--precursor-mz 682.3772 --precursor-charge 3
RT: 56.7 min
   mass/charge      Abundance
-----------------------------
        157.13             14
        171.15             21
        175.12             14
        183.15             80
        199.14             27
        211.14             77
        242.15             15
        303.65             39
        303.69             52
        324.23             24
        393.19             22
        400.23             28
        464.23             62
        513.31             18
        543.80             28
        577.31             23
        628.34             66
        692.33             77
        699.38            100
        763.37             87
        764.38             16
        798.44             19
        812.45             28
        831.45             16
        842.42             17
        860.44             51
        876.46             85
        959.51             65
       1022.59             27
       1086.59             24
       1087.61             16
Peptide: VVLQDFTGVPLLADIAAM(ox)R, 99%
Chemical formula: C92H153N23O27S; Intensity explained: 77%; Bonds covered: 10 of 18
Peak labels: 171.15 is a(2); 175.12 is y(1); 183.15 is internal PL-CO; 199.14 is b(2); 211.14 is internal PL; 242.15 is internal LQ; 324.23 is internal PLL; 393.19 is y(3); 400.23 is y(4)-CH4SO; 464.23 is y(4); 513.31 is y(5)-CH4SO; 543.80 is y(10)++; 577.31 is y(5); 628.34 is y(6)-CH4SO; 692.33 is y(6); 763.37 is y(7); 812.45 is y(8)-CH4SO; 860.44 is b(8); 876.46 is y(8); 959.51 is b(9); 1022.59 is y(10)-CH4SO; 1086.59 is y(10)

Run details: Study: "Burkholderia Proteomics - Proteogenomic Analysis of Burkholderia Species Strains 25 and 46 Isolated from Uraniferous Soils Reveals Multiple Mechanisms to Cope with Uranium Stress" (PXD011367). The sample under study is from Burkholderia sp. H5.7(2011). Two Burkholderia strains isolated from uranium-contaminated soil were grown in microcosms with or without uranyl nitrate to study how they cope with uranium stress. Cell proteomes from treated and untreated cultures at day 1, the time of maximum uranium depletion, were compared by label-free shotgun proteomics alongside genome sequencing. Sample conditions: strain: SRS-46; genome: SAMN08567954; material: cells; treatment: untreated (no uranium); dose: 0 µM uranium; time: 1 day; medium: 4 M medium with 0.04% yeast extract. Cleaved with trypsin. Measured on Q Exactive.